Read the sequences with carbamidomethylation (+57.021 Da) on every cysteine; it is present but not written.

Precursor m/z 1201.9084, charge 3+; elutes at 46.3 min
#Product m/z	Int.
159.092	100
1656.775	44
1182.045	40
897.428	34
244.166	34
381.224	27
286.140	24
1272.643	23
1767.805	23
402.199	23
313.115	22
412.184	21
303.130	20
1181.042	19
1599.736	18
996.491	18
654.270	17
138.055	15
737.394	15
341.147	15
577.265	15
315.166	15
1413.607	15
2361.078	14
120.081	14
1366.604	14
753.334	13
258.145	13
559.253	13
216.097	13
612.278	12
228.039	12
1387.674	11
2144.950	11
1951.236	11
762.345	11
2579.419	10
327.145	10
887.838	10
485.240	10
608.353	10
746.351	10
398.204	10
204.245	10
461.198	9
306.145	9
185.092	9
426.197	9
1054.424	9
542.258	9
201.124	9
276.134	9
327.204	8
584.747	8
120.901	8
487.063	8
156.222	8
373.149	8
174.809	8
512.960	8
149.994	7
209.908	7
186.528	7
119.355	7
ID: DGLWSASSQVVLPSSSAFQGPDDYLVCEVQHPK
Est. probability: 90%
Modified residues: only the fixed ones
Molecular formula: C159H239N41O53S
Error: +1.3 ppm
Explained intensity: 59%
Bonds covered: 13 of 32
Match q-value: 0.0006
Assignments: immonium F (120.081) | immonium W (159.092) | internal PS (185.092) | internal SQ (216.097) | y2 (244.166) | a3 (258.145) | internal FQ (276.134) | b3 (286.140) | internal SSQ (303.130) | internal SAF (306.145) | internal SQV (315.166) | internal QVV (327.204) | y3 (381.224) | internal SSQV (402.199) | b5 (559.253) | internal PSSSAF (577.265) | y5 (608.353) | b6-H2O (612.278) | y6 (737.394) | y7 (897.428) | y8 (996.491) | y21^2 (1181.042) | y10 (1272.643) | y11 (1387.674) | y13 (1599.736) | y14 (1656.775) | y15-NH3 (1767.805) | y21 (2361.078)

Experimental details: Proteolysis was carried out with trypsin. Data acquired on Q Exactive.